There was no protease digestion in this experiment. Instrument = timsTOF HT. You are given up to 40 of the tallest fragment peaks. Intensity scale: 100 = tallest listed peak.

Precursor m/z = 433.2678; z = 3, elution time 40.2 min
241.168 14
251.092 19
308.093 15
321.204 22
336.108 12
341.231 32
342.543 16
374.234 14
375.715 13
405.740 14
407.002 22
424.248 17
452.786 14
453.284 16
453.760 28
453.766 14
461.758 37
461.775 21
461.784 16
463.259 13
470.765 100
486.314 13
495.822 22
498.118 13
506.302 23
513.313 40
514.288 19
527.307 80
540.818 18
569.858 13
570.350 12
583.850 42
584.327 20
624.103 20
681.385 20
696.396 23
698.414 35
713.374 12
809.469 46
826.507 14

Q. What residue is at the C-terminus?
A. Leucine or isoleucine (L/I)

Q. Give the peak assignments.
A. b(3)+ +LAR (341.231); b(4)+ +W (527.307); b(5)+ +G (584.327); b(6)+ +P (681.385); b(7)+ +K (809.469); b(8)++ +M (470.765); b(10)++ +LL (583.850); b(8)-H2O++ (461.758); KMLL internal (486.314)

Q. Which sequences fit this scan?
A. {"LARWGPKMLLL": "99%"}